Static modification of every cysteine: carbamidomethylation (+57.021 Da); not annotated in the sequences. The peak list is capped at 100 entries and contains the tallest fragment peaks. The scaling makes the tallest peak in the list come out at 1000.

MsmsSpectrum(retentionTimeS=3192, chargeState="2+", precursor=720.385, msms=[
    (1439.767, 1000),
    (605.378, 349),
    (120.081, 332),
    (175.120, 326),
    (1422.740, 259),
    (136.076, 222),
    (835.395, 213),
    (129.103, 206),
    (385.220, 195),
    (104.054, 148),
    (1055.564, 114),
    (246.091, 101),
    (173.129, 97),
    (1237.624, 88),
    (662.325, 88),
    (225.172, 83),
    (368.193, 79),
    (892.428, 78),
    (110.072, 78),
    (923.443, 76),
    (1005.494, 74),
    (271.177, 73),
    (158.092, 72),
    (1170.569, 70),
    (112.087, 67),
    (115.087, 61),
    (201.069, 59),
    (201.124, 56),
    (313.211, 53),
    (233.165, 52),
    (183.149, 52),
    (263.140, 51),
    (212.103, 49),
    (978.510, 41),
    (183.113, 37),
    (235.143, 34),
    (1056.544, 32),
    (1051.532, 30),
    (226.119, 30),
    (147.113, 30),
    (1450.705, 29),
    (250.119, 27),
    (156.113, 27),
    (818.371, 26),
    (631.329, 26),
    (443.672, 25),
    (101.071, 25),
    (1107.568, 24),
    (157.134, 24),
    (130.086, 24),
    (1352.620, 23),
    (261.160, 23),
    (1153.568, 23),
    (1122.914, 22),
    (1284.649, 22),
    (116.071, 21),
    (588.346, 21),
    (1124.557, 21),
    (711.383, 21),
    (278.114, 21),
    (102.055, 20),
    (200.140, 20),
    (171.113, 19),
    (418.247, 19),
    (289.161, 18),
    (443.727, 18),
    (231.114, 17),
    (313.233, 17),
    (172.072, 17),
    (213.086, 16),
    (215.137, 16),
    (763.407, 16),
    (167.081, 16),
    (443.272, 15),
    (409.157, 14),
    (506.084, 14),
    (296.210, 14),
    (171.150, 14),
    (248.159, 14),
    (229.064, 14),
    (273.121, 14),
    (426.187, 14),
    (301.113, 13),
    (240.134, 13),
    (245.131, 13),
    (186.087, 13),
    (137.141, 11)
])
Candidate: RLDYTADGLFLR
How sure: probable, 95%
Next best: none
Chemical formula: C65H102N18O19
From protein: PpiC domain-containing protein (HMPREF9195_01846, A0AA87TEE2)
Labelled peaks: imm R-NH3 (112.087) | imm F (120.081) | imm Y (136.076) | y1-NH3 (158.092) | y1 (175.120) | y2-NH3 (271.177) | b3-NH3 (368.193) | b3 (385.220) | y3-NH3 (418.247) | y5-NH3 (588.346) | y5 (605.378) | b5-H2O (631.329) | prec-H2O++ (711.383) | b7-NH3 (818.371) | b7 (835.395) | b8 (892.428) | b9 (1005.494) | y9 (1055.564) | y10-NH3 (1153.568) | y10 (1170.569) | prec (1439.767)

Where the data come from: Experimental condition: material: cell pellet. The digest was prepared with trypsin. These spectra were measured on Q Exactive.